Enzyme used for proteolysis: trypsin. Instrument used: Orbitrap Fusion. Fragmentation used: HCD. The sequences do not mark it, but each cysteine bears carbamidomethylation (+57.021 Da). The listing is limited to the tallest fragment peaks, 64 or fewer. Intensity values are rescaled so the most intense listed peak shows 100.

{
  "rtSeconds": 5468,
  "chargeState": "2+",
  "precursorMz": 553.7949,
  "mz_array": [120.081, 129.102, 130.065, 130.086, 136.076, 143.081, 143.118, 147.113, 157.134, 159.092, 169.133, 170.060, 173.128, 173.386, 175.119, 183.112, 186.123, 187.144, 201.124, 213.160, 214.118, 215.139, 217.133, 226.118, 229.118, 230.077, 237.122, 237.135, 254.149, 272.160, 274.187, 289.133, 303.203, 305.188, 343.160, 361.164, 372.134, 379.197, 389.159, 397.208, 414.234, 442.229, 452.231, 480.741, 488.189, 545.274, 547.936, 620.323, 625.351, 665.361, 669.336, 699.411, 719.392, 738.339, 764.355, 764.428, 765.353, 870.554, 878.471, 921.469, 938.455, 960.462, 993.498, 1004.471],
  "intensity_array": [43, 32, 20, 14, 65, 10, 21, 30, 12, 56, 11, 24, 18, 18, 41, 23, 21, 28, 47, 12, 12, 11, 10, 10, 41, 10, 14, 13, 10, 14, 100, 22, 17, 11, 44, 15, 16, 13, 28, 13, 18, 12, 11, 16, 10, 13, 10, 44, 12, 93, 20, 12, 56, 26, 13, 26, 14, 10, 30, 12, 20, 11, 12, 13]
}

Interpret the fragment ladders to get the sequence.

Charge 2+ and m/z 553.7949 put the neutral mass of the precursor at 1105.575 Da.

From the C-terminus, the y series, with water plus one proton (19.018) as its origin:
y1 175.119: +156.101 = R
y2 274.187: +99.068 = V
y(n) 665.361: +391.174 = residues not identified by this step
y(n) 764.428: +99.067 = V
y(n) 878.471: +114.043 = N
y(n) 993.498: +115.027 = D
Final y -> MH+: 113.08 = L/I

b ions in order from the N-terminus, measured from a proton (1.007):
b2 229.118: +228.111 = a gap that could be D + L/I, or E + V, or M + P
b3 343.160: +114.042 = N
b4 442.229: +99.069 = V

Combined: LDNV<gap 391.174>VR. These steps give only the mass of each gap. L is written for L/I.

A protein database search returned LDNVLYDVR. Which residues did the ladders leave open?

391.174: LYD, 391.174 by calculation
Calculated mass 1105.577 Da; observed 1105.575 Da.

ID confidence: 99%
Assignments: 175.119 (y1 +R); 274.187 (y2 +V); 665.361 (y5 +LYD); 764.428 (y6 +V); 878.471 (y7 +N); 993.498 (y8 +D); 229.118 (b2 +LD); 343.160 (b3 +N); 442.229 (b4 +V); 201.124 (a2); 414.234 (a4); 136.076 (imm Y)